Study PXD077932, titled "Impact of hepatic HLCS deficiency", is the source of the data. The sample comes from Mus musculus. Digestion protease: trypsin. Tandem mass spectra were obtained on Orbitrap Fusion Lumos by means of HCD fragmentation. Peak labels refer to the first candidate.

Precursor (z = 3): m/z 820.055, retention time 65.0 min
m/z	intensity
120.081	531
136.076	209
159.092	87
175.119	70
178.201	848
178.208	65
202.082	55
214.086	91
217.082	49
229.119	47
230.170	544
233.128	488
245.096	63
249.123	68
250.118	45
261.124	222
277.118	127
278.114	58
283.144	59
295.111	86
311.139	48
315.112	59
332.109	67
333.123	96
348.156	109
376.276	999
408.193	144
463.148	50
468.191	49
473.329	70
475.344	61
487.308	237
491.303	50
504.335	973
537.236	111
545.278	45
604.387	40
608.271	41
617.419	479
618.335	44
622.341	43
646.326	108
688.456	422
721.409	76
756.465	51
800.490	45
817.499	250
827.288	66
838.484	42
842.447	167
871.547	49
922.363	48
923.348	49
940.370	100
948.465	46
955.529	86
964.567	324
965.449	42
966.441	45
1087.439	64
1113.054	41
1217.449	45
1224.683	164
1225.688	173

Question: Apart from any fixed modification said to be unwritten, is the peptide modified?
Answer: Yes, it carries oxidation on M10 and a TMT 6/10/11-plex tag on K18.

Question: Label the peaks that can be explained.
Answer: 376.276 y1 +K(tmt), 504.335 y2 +Q, 617.419 y3 +I, 688.456 y4 +A, 817.499 y5 +E, 964.567 y6 +F, 1224.683 y8 +PY, 333.123 b3 +MSN, 827.288 b7, 940.370 b8 +L, 1087.439 b9 +F, 487.308 y2-NH3, 315.112 b3-H2O, 922.363 b8-H2O, 923.348 b8-NH3, 1217.449 b10-NH3, 202.082 internal SN, 217.082 internal DT, 229.119 internal DL, 233.128 internal PY-CO, 245.096 internal M(ox)P, 249.123 internal FE-CO, 250.118 internal NY-CO, 261.124 internal PY, 277.118 internal FE, 278.114 internal NY, 283.144 internal YF-CO, 295.111 internal FM(ox), 311.139 internal YF, 332.109 internal DTD, 348.156 internal FEA, 408.193 internal LFM(ox), 537.236 internal PYFE, 608.271 internal PYFEA, 120.081 imm F, 136.076 imm Y, 230.170 cleaved tag, 1225.688 y8 isotope

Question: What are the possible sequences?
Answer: MSNYDTDLFM(ox)PYFEAIQK(tmt) 99%

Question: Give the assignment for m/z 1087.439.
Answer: m/z 1087.439 represents b9, namely the first 9 residues (MSNYDTDLF), charge 1+.